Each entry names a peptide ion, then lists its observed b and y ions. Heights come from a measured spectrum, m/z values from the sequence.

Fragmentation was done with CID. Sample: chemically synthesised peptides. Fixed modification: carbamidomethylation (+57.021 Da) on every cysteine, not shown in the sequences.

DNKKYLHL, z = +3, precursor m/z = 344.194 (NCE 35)
(132.102, 9) y1
(230.077, 2) b2
(243.637, 2) b4^2+
(269.161, 4) y2
(273.158, 10) y4^2+
(325.169, 3) b5^2+
(358.172, 1) b3
(381.711, 1) b6^2+
(382.245, 10) y3
(401.253, 9) y6^2+
(450.240, 100) b7^2+
(458.274, 11) y7^2+
(486.267, 2) b4
(545.308, 8) y4

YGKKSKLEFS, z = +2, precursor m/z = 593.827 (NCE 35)
(253.118, 5) y2
(346.708, 2) b6^2+
(349.187, 3) b3
(355.690, 1) y6^2+
(419.737, 2) y7^2+
(467.771, 19) b8^2+
(477.282, 7) b4
(483.785, 13) y8^2+
(495.245, 2) y4
(512.295, 9) y9^2+
(541.306, 100) b9^2+
(564.314, 5) b5
(623.340, 1) y5
(692.409, 5) b6
(710.372, 13) y6
(805.493, 4) b7
(838.467, 15) y7
(934.536, 12) b8

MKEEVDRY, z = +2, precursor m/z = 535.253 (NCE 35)
(260.143, 19) b2
(338.182, 16) y2
(389.185, 16) b3
(444.716, 20) b7^2+
(453.209, 14) y3
(469.733, 34) y7^2+
(518.228, 13) b4
(552.278, 18) y4
(617.296, 5) b5
(681.320, 32) y5
(732.323, 9) b6
(810.363, 100) y6
(938.458, 7) y7

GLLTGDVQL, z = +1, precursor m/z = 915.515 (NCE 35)
(359.229, 2) y3
(385.245, 3) b4
(442.266, 3) b5
(531.277, 5) y5
(557.293, 12) b6
(632.325, 33) y6
(656.361, 100) b7
(745.409, 26) y7
(784.420, 70) b8

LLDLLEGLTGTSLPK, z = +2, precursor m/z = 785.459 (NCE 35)
(227.175, 2) b2
(244.166, 22) y2
(342.202, 22) b3
(357.250, 15) y3
(437.256, 2) y9^2+
(444.282, 14) y4
(455.286, 20) b4
(545.329, 19) y5
(568.370, 21) b5
(602.351, 67) y6
(697.413, 37) b6
(703.398, 70) y7
(754.435, 33) b7
(816.483, 21) y8
(867.519, 34) b8
(873.504, 100) y9
(968.566, 33) b9
(1002.547, 87) y10
(1025.588, 6) b10
(1115.631, 30) y11
(1126.635, 14) b11
(1213.667, 10) b12
(1228.715, 6) y12
(1326.751, 23) b13
(1343.742, 11) y13

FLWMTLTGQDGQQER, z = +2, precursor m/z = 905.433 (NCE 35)
(304.162, 7) y2
(430.696, 2) y7^2+
(432.220, 13) y3
(447.239, 11) b3
(560.279, 6) y4
(578.280, 7) b4
(616.797, 6) y11^2+
(617.300, 28) y5
(679.327, 13) b5
(682.317, 3) y12^2+
(732.327, 42) y6
(775.357, 60) y13^2+
(792.411, 29) b6
(831.899, 5) y14^2+
(860.386, 29) y7
(893.459, 26) b7
(917.407, 100) y8
(950.480, 7) b8
(1018.455, 85) y9
(1078.539, 14) b9
(1131.539, 29) y10
(1193.566, 16) b10
(1232.587, 33) y11
(1250.587, 4) b11
(1363.627, 14) y12
(1378.646, 10) b12
(1506.705, 8) b13
(1549.706, 2) y13
(1635.747, 8) b14